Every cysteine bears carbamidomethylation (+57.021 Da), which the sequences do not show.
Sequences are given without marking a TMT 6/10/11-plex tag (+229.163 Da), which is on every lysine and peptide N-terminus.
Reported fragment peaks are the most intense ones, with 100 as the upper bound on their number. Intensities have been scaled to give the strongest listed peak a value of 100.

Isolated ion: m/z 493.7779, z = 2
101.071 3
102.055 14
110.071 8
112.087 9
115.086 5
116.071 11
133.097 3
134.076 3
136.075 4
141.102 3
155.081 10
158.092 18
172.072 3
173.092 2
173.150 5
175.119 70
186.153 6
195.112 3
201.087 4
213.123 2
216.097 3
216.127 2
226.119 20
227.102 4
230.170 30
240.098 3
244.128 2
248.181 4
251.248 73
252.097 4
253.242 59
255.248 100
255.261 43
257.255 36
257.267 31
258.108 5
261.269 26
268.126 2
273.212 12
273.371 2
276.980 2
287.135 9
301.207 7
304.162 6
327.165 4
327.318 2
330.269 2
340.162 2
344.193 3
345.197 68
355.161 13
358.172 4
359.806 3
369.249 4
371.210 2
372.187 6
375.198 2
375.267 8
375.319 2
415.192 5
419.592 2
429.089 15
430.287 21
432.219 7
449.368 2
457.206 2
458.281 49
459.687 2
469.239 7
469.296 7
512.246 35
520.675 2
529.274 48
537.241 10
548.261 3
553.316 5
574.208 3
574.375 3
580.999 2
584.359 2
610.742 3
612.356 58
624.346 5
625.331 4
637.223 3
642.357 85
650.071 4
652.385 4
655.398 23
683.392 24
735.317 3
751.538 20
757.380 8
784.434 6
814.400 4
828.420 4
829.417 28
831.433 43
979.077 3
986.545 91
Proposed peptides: {"DLPGAER": 0.99}
Mods: only the fixed ones
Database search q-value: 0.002
Observed mass: 985.541 Da
Annotation: 102.06 immonium E, 112.09 immonium R-NH3, 158.09 y1-NH3, 175.12 y1, 226.12 internal PGA, 230.17 cleaved tag, 240.10 internal GAE-H2O, 258.11 internal GAE, 287.14 y2-NH3, 304.16 y2, 345.20 b1, 355.16 internal PGAE, 358.17 y3-NH3, 375.20 y3, 415.19 y4-NH3, 430.29 a2, 432.22 y4, 458.28 b2, 512.25 y5-NH3, 529.27 y5, 584.36 a4, 612.36 b4, 624.35 y6-H2O, 625.33 y6-NH3, 642.36 y6, 655.40 a5, 683.39 b5, 986.55 precursor

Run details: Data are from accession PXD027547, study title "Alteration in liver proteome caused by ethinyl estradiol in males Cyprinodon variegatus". The analysed material came from Cyprinodon variegatus. Proteolysis: trypsin. Spectra from LTQ Orbitrap Elite.